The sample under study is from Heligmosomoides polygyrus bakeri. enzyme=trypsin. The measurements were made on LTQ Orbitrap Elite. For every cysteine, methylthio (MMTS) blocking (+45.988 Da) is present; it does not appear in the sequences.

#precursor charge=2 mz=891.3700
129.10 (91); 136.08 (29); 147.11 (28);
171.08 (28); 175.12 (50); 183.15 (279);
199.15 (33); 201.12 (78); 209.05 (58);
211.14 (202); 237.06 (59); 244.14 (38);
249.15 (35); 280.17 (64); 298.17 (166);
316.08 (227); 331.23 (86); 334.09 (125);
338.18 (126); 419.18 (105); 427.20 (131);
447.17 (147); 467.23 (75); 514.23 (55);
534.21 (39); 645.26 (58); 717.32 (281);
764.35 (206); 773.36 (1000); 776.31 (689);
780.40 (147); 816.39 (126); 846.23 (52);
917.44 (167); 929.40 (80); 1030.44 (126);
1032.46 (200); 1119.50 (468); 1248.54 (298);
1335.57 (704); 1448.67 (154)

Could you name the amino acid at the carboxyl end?
The residue is arginine (R).

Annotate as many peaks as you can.
- y1 +R, 175.12
- y2 +Y, 338.18
- y3 +E, 467.23
- y5 +SY, 717.32
- y6 +V, 816.39
- y7 +T, 917.44
- y8 +D, 1032.46
- y9 +S, 1119.50
- y10 +E, 1248.54
- y11 +S, 1335.57
- y12 +L, 1448.67
- y13(2+) +P, 773.36
- b3 +CSP, 334.09
- b4 +L, 447.17
- b5 +S, 534.21
- y13-H2O(2+), 764.35
- b3-H2O, 316.08
- a4, 419.18
- internal PL-CO, 183.15
- internal LS, 201.12
- internal PL, 211.14
- internal SPL-H2O, 280.17
- internal SPL, 298.17
- imm(Y), 136.08

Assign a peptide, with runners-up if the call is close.
CSPLSESDTVSYEYR - high, 99%

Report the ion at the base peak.
The peak at m/z 773.36 is the ion y13(2+), which here means the last 13 residues (PLSESDTVSYEYR), charge 2+.

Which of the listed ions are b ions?
b3, b4 and b5.

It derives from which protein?
Transforming growth factor beta mimic 8 (A0A2P1IQ89), residues 97 to 111 (other genes whose proteins hold it: 1).